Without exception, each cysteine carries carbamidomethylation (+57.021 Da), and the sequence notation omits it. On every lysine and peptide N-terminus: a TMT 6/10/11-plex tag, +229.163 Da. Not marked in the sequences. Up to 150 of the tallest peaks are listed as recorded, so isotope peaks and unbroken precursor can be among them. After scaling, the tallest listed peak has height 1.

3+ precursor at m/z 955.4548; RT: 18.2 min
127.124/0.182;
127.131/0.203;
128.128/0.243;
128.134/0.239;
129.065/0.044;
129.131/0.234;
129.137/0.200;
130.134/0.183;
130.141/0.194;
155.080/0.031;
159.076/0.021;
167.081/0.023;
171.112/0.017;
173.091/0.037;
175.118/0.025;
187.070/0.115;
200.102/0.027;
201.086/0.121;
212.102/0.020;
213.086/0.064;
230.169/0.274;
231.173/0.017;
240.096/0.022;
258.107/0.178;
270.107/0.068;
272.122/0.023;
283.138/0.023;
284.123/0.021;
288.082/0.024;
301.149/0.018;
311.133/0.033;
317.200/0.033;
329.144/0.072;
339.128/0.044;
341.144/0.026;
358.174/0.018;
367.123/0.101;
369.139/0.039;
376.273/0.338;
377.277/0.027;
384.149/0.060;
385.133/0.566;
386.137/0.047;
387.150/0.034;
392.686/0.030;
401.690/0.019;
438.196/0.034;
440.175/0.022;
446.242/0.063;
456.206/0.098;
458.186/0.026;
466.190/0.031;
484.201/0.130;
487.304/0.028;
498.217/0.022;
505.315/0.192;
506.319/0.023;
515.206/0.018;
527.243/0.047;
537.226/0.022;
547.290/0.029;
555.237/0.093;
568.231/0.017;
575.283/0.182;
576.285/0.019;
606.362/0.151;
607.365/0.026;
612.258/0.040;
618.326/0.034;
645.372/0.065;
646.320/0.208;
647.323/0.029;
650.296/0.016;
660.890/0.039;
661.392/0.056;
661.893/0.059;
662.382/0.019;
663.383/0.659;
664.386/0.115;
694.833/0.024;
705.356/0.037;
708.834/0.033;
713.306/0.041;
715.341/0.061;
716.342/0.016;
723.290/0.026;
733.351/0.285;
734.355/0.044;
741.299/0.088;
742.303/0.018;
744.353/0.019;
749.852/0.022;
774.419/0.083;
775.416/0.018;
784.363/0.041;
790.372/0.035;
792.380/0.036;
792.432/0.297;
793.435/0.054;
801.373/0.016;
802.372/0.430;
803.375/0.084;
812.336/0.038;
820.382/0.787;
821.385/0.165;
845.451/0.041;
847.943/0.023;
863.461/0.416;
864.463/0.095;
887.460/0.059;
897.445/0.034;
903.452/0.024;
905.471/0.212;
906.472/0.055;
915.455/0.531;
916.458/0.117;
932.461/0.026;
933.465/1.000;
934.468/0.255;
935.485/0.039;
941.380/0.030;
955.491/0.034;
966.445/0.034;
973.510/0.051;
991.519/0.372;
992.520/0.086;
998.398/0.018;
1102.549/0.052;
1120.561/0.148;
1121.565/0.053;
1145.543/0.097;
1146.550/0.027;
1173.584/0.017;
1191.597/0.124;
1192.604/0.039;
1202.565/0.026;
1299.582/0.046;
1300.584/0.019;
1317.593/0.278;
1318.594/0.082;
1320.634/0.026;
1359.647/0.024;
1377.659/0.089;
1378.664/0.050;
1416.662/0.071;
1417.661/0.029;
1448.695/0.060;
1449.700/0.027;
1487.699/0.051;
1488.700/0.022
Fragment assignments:
- y1, 376.273
- y2, 505.315
- y3, 606.362
- y4, 663.383
- y5, 792.432
- y6, 863.461
- y8, 991.519
- y9, 1120.561
- y10, 1191.597
- y11, 1320.634
- y12, 1377.659
- y13, 1448.695
- y18²⁺, 966.445
- b1, 317.200
- b2, 446.242
- b3, 575.283
- b4, 646.320
- b5, 733.351
- b6, 820.382
- b7, 933.465
- b9, 1145.543
- b10, 1202.565
- b11, 1317.593
- b12, 1416.662
- b13, 1487.699
- y2-H2O, 487.304
- y4-H2O, 645.372
- y5-H2O, 774.419
- y6-H2O, 845.451
- y8-H2O, 973.510
- y9-H2O, 1102.549
- y10-H2O, 1173.584
- y12-H2O, 1359.647
- b5-H2O, 715.341
- b6-H2O, 802.372
- b7-H2O, 915.455
- b11-H2O, 1299.582
- a3, 547.290
- a4, 618.326
- a5, 705.356
- a7, 905.471
- internal AG, 129.065
- internal AS, 159.076
- internal VA, 171.112
- internal EA-CO, 173.091
- internal GE, 187.070
- internal GAA, 200.102
- internal EA, 201.086
- internal PN[Deamidated], 213.086
- internal AGE-H2O, 240.096
- internal AGE, 258.107
- internal PN[Deamidated]G, 270.107
- internal GDV, 272.122
- internal N[Deamidated]GD, 288.082
- internal AGEA, 329.144
- internal PN[Deamidated]GD, 385.133
- internal N[Deamidated]GDV, 387.150
- internal PN[Deamidated]GDV, 484.201
- internal PN[Deamidated]GDVA, 555.237
- intact tag, 230.169
- reporter ion, 127.124
- reporter ion, 127.131
- reporter ion, 128.128
- reporter ion, 128.134
- reporter ion, 129.131
- reporter ion, 129.137
- reporter ion, 130.134
- reporter ion, 130.141
- intact tag+i, 231.173
- y1+i, 377.277
- internal PN[Deamidated]GD+i, 386.137
- y2+i, 506.319
- b3+i, 576.285
- y3+i, 607.365
- b4+i, 647.323
- y4+i, 664.386
- b5-H2O+i, 716.342
- b5+i, 734.355
- y5-H2O+i, 775.416
- y5+i, 793.435
- b6-H2O+i, 803.375
- b6+i, 821.385
- y6+i, 864.463
- a7+i, 906.472
- b7-H2O+i, 916.458
- b7+i, 934.468
- y8+i, 992.520
- y9+i, 1121.565
- b9+i, 1146.550
- y10+i, 1192.604
- b11-H2O+i, 1300.584
- b11+i, 1318.594
- y12+i, 1378.664
- b12+i, 1417.661
- y13+i, 1449.700
- b13+i, 1488.700
Top hit: SEEASSLPN[Deamidated]GDVAGEAEGAAEGTEK
How sure: very high
Modified residues: deamidation on N9
Formula: C112[13C]8H192N28[15N]2O50
Share of listed intensity explained: 88%
Cleavages seen: 22 of 24
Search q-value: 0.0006
Measured neutral mass: 2863.343 Da
Order not fixed by the main ion series: P8-N9, G18-A19

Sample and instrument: The digestion used trypsin. MS2 fragmentation method: HCD.